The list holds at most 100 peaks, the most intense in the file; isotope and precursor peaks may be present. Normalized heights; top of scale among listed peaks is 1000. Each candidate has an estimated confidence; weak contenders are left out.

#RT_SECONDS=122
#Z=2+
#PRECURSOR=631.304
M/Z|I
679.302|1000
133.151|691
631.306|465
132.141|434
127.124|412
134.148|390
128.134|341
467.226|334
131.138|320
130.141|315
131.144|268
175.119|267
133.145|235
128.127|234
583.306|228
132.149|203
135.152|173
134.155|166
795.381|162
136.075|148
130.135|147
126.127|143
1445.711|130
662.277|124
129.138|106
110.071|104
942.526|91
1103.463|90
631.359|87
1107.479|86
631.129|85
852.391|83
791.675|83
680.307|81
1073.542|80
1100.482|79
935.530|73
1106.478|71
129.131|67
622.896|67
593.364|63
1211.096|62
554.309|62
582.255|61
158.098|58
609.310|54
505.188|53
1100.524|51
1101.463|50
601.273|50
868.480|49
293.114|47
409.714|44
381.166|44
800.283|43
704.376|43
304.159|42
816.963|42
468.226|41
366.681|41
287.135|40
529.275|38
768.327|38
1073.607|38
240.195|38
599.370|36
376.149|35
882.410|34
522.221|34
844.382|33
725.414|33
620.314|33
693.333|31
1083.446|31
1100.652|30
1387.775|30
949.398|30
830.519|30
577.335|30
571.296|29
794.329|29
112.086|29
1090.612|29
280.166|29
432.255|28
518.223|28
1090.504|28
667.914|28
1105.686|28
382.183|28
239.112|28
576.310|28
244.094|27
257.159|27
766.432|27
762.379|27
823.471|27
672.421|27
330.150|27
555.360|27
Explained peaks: [(175.12, "y1"), (304.16, "y2"), (467.23, "y3"), (582.26, "y4"), (679.30, "y5"), (794.33, "y6"), (583.31, "b2"), (795.38, "b4"), (287.14, "y2-17"), (662.28, "y5-17"), (631.31, "prec^2"), (293.11, "int. YE"), (376.15, "int. PDY"), (505.19, "int. PDYE"), (112.09, "R-17 immonium"), (136.08, "Y immonium"), (126.13, "reporter ion"), (127.12, "reporter ion"), (128.13, "reporter ion"), (128.13, "reporter ion"), (129.13, "reporter ion"), (129.14, "reporter ion"), (130.14, "reporter ion"), (130.14, "reporter ion"), (131.14, "reporter ion"), (131.14, "reporter ion"), (132.14, "reporter ion"), (132.15, "reporter ion"), (133.15, "reporter ion"), (133.15, "reporter ion"), (134.15, "reporter ion"), (134.16, "reporter ion"), (135.15, "reporter ion"), (468.23, "y3 iso1"), (680.31, "y5 iso1")]
Hits:
  [+304.2071]-YDPDYER: 99%
Mods: a TMTpro tag on the N-terminus; Intensity explained: 72%; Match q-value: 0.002; Source protein: Tight junction protein 2 (TJP2, Q9UDY2); Organism: Homo sapiens; Observed mass: 1260.593 Da; Cleavage: one end was not made by the enzyme; Residues whose order the peaks leave open: none

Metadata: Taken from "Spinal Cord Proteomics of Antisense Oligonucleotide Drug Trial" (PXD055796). Sample from Homo sapiens. Sample conditions: run type: fraction series; material: spinal cord tissue; extract: high-pH reversed-phase peptide fraction; fraction: 24. Protease for the digest: trypsin. Precursors were fragmented using HCD; instrument: Orbitrap Astral.